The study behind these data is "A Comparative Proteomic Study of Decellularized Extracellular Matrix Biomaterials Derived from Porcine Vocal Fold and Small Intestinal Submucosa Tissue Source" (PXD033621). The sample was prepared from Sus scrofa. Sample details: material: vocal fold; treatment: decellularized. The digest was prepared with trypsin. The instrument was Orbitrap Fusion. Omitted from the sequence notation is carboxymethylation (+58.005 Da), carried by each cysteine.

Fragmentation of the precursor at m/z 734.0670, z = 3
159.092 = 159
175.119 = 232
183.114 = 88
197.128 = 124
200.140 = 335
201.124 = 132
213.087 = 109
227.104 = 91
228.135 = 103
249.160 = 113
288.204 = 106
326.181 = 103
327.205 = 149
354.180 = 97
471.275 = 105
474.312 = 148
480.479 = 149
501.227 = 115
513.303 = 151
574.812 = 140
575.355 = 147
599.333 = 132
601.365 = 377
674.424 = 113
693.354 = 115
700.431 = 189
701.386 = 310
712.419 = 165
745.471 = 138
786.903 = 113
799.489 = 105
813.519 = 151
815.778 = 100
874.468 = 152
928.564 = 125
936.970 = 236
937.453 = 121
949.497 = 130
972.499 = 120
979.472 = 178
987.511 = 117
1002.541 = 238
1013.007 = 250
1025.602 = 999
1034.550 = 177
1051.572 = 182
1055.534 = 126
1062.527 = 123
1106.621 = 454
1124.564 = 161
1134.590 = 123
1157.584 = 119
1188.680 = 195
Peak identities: 175.119: y1+ +R | 288.204: y2+ +L | 601.365: y5+ +AEL | 700.431: y6+ +V | 813.519: y7+ +L | 928.564: y8+ +D | 1025.602: y9+ +P | 513.303: y9++ | 1188.680: y10+ +Y | 1002.541: y18++ | 197.128: b2+ +VP | 1157.584: b11-H2O+
Call: VPSGLEDVSKYPDLVAELLR
Match confidence: fairly high
Next best: none
Modified residues: none
Precursor error: +0.2 ppm
Bonds covered: 9 of 19
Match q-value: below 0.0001
Stretches of unproven order: V1-P2, S3-K10, A16-L18
Apparently also in the isolation window: DKYLVWESLPEPGQAIPTYAVTSVLR [z=4] - 575.355: y5+ | 674.424: y6+ | 1106.621: y10+ | 1134.590: b9+